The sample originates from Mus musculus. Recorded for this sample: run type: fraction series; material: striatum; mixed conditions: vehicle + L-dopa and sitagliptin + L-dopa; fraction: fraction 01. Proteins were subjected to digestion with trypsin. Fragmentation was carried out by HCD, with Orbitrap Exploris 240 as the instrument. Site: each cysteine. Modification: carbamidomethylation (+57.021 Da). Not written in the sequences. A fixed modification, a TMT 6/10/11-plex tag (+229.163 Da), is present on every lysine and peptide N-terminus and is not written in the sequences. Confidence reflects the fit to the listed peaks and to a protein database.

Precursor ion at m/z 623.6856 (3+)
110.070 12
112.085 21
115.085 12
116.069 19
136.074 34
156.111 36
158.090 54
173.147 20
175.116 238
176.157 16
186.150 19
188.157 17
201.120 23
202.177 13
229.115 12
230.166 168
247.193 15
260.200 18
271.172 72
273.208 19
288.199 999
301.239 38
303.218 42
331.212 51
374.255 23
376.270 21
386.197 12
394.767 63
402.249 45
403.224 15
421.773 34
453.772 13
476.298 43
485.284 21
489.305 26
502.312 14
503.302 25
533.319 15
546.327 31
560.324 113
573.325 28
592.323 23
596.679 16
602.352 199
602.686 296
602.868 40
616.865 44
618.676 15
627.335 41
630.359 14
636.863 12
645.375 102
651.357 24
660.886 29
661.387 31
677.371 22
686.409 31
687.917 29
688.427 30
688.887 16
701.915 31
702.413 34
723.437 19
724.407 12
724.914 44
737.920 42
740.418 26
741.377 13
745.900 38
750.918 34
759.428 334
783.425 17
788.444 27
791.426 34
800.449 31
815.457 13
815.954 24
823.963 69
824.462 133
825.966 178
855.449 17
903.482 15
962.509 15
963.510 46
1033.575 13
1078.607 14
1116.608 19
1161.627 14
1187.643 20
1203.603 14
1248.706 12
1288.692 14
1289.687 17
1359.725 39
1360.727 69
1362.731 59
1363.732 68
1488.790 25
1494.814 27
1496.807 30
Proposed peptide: TAM(ox)KYNLGLDLR (firm)
Mods: oxidation on M3 | Backbone bonds with an ion: 11 of 11 | Precursor neutral mass: 1868.035 Da | Stretches of unproven order: none
Fragment annotation: 112.085 [immonium R-NH3], 136.074 [immonium Y], 158.090 [y1-NH3], 175.116 [y1], 230.166 [whole tag], 271.172 [y2-NH3], 288.199 [y2], 303.218 [a1], 331.212 [b1], 374.255 [a2], 386.197 [y3-NH3], 402.249 [b2], 403.224 [y3], 453.772 [b4^2], 485.284 [b3-CH4SO], 573.325 [y5], 592.323 [b6^2], 602.352 [p-CH4SO^3], 602.686 [p-CH4SO^3 iso1], 660.886 [y9^2], 661.387 [y9^2 iso1], 677.371 [b8^2], 686.409 [y6], 724.914 [b9-H2O^2], 783.425 [y7-NH3], 791.426 [b10^2], 800.449 [y7], 963.510 [y8]